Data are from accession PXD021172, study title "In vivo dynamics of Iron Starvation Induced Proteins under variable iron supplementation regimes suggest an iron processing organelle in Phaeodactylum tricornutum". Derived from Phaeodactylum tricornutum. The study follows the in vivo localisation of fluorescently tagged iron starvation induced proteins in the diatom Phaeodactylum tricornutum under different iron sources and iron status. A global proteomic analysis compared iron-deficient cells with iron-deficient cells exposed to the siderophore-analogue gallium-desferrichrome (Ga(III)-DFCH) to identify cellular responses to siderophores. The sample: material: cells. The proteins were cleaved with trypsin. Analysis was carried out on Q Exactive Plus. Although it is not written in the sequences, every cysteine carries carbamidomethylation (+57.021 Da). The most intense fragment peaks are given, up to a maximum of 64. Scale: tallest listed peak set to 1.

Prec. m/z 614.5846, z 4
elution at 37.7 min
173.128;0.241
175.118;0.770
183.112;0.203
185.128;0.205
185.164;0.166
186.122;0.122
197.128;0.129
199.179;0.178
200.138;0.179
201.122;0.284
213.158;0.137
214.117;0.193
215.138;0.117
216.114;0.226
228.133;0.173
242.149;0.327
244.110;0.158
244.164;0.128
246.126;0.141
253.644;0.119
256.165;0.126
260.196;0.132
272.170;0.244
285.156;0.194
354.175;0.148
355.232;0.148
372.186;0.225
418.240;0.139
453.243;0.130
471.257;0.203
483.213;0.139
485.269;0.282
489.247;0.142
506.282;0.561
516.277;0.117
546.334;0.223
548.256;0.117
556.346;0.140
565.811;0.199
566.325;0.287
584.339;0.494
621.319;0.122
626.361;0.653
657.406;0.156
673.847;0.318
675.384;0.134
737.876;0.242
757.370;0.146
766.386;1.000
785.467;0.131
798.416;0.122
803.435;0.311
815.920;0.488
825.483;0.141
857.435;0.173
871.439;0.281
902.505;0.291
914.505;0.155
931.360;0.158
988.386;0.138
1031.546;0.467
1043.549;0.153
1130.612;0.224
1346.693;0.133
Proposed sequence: LSGGVAVIQVGGASEVEVQEKKDR
Certainty: 99%
Other candidates: nothing close
Mods: none
Share of listed intensity explained: 59%
Bonds covered: 14 of 23
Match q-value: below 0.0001
Residues whose order the peaks leave open: L1-S2, G3-A6, I8-Q9, G12-A13, S14-E15, Q19-E20, K22-D23
Ion assignments:
173.128;0.241 [a2]
175.118;0.770 [y1]
183.112;0.203 [b2-H2O]
185.128;0.205 [unknown]
185.164;0.166 [internal VI-CO]
186.122;0.122 [unknown]
197.128;0.129 [unknown]
199.179;0.178 [unknown]
200.138;0.179 [internal QV-CO]
201.122;0.284 [b2]
213.158;0.137 [internal VI]
214.117;0.193 [internal GGV]
215.138;0.117 [unknown]
216.114;0.226 [unknown]
228.133;0.173 [internal QV]
242.149;0.327 [internal IQ]
244.110;0.158 [unknown]
244.164;0.128 [unknown]
246.126;0.141 [unknown]
253.644;0.119 [unknown]
256.165;0.126 [unknown]
260.196;0.132 [unknown]
272.170;0.244 [unknown]
285.156;0.194 [internal QVG]
354.175;0.148 [unknown]
355.232;0.148 [unknown]
372.186;0.225 [unknown]
418.240;0.139 [y3]
453.243;0.130 [unknown]
471.257;0.203 [unknown]
483.213;0.139 [unknown]
485.269;0.282 [b6]
489.247;0.142 [unknown]
506.282;0.561 [unknown]
516.277;0.117 [y8²⁺]
546.334;0.223 [y4]
548.256;0.117 [unknown]
556.346;0.140 [a7]
565.811;0.199 [y9²⁺]
566.325;0.287 [b7-H2O]
584.339;0.494 [b7]
621.319;0.122 [unknown]
626.361;0.653 [unknown]
657.406;0.156 [unknown]
673.847;0.318 [y11²⁺]
675.384;0.134 [unknown]
737.876;0.242 [y13²⁺]
757.370;0.146 [unknown]
766.386;1.000 [y14²⁺]
785.467;0.131 [unknown]
798.416;0.122 [unknown]
803.435;0.311 [y6]
815.920;0.488 [y15²⁺]
825.483;0.141 [b9]
857.435;0.173 [unknown]
871.439;0.281 [y16-NH3²⁺]
902.505;0.291 [y7]
914.505;0.155 [unknown]
931.360;0.158 [unknown]
988.386;0.138 [unknown]
1031.546;0.467 [y8]
1043.549;0.153 [unknown]
1130.612;0.224 [y9]
1346.693;0.133 [y11]